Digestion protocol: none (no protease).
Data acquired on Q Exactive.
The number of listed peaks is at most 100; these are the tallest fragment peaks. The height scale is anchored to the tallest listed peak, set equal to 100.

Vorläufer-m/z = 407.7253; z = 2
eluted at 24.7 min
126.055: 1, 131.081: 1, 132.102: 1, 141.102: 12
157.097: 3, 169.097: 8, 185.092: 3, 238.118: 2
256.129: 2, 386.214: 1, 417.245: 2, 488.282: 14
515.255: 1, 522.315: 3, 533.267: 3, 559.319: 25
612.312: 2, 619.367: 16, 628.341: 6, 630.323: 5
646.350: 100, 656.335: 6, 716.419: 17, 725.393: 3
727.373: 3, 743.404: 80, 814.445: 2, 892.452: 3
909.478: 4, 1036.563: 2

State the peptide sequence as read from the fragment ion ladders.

Precursor record: m/z 407.7253 | charge 2+ | neutral mass 813.436 Da.

The y-ion series, read from the C-terminus, with a start of 19.018 (water plus a proton):
y1 132.102: +113.084 = L/I
y3 417.245: +285.143 = possibly E + R, or V + W (order not shown)
y4 488.282: +71.037 = A
y5 559.319: +71.037 = A
y6 646.350: +87.031 = S
y7 743.404: +97.054 = P
From the last y ion to the whole peptide (MH+): 71.04 = A

b ions read from the N-terminal end; the starting point is a proton (1.007):
b2 169.097: +168.090 = possibly A + P (order not shown)
b3 256.129: +87.032 = S

The steps fix APSAA[gap 285.143]L, where a mass stands for residues that they leave open. L stands for leucine or isoleucine, which have the same mass.

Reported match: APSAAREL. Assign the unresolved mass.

285.143 = RE (calculated 285.144)
The whole peptide comes to 813.434 Da, against 813.436 measured.

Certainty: 99%
Fragment annotation: 132.102 = y1 | 141.102 = a2 | 157.097 = internal-PS-28 | 169.097 = b2 | 185.092 = internal-PS | 238.118 = b3-18 | 256.129 = b3 | 386.214 = internal-SAAR | 417.245 = y3 | 488.282 = y4 | 559.319 = y5 | 612.312 = internal-PSAARE | 628.341 = y6-18 | 646.350 = y6 | 725.393 = y7-18 | 743.404 = y7 | 814.445 = p